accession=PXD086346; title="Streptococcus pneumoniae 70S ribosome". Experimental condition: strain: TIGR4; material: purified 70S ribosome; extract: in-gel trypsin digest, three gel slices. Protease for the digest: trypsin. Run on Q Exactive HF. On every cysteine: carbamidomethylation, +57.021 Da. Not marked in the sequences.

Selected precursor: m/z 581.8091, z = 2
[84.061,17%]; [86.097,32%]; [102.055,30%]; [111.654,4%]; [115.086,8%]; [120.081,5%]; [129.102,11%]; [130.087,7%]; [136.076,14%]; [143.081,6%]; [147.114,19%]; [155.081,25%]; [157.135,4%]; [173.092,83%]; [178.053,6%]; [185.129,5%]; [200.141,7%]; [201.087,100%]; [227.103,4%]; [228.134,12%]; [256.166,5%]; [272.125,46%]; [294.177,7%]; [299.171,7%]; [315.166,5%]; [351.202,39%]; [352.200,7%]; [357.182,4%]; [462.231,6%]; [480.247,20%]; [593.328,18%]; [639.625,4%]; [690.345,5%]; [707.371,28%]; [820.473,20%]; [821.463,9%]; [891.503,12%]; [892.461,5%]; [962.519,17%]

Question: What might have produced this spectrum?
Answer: AEAALNLEGFK
Assignment confidence: 0.99

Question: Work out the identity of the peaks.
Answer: 86.097 (immonium L/I), 102.055 (immonium E), 115.086 (internal AA-CO), 120.081 (immonium F), 129.102 (y1-H2O), 130.087 (y1-NH3), 143.081 (internal AA), 147.114 (y1), 157.135 (internal AL-CO), 173.092 (a2), 185.129 (internal AL), 200.141 (internal LN-CO), 201.087 (b2), 228.134 (internal LN), 256.166 (internal AAL), 272.125 (b3), 294.177 (y2), 299.171 (internal ALN), 351.202 (y3), 462.231 (y4-H2O), 480.247 (y4), 593.328 (y5), 690.345 (y6-NH3), 707.371 (y6), 891.503 (y8), 962.519 (y9)

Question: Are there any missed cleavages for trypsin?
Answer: Zero.

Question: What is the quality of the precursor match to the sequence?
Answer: We calculate m/z 581.8088, so the error is +0.6 ppm.

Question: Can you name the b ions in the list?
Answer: b2 and b3.